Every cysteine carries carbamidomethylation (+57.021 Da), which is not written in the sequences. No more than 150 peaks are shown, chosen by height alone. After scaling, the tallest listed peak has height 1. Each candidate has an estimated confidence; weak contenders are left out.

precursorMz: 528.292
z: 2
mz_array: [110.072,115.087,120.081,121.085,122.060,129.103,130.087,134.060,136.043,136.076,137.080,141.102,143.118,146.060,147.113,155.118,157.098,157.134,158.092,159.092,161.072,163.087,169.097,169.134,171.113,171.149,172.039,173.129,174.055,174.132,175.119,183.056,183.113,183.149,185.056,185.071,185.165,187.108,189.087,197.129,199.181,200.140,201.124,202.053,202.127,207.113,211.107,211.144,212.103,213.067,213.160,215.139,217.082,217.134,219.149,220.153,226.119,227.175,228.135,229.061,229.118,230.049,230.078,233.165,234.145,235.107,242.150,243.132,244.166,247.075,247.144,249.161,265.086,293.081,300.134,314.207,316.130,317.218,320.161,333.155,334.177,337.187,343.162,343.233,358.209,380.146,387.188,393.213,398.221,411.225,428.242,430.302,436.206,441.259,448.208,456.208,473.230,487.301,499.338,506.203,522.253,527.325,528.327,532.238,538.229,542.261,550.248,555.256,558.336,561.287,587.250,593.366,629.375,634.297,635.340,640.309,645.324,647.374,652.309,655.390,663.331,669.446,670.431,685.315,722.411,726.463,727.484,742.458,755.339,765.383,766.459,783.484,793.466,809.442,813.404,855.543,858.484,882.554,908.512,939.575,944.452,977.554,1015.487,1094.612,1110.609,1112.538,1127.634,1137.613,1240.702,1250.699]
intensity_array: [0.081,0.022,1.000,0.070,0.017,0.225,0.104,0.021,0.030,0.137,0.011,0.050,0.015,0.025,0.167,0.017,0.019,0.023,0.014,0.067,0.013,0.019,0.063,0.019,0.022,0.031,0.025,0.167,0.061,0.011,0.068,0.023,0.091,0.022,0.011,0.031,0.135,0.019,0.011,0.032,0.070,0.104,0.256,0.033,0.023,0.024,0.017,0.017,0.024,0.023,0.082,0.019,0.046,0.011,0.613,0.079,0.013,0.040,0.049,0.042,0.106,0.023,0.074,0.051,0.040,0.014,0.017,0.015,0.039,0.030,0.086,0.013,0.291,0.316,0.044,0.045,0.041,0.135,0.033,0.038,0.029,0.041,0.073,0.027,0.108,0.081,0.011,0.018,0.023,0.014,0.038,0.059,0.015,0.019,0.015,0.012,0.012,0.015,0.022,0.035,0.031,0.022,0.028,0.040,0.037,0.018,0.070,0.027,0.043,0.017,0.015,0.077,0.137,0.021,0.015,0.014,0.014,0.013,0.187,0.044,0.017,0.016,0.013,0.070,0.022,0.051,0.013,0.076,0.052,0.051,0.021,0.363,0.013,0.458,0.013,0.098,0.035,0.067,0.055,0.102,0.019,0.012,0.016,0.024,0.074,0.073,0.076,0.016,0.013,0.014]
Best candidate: FVSEYLGIK
Probability: 0.99
Mods: none | Theoretical neutral mass: 1054.5699 Da | Intensity explained: 36% | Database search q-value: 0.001 | Protein match: Isoleucine--tRNA ligase, cytoplasmic (LOC118274277, A0A2H1W1Y2) | Protein's organism: Spodoptera frugiperda | Measured neutral mass: 1054.569 Da | Order taken from the database: G7-I8
Peaks accounted for:
y1 +K 147.11
y3 +GI 317.22
y4 +L 430.30
y5 +Y 593.37
y6 +E 722.41
y7 +S 809.44
y8 +V 908.51
b2 +FV 247.14
b3 +S 334.18
y1-H2O 129.10
y1-NH3 130.09
a2 219.15
internal SEY 380.15
imm F 120.08
imm Y 136.08
imm F iso1 121.09
imm Y iso1 137.08
a2 iso1 220.15

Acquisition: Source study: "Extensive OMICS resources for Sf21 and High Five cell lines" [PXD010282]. Species in the dataset: Spodoptera frugiperda and Trichoplusia ni. Experimental condition: strain: Sf21; material: cells; extract: tryptic peptides, high pH reversed-phase prefractionated; method: MaxQuant Andromeda peak list, HCD FTMS. Enzymatic digestion was performed using trypsin. Charge deconvolution was applied to those fragments whose charge was readable.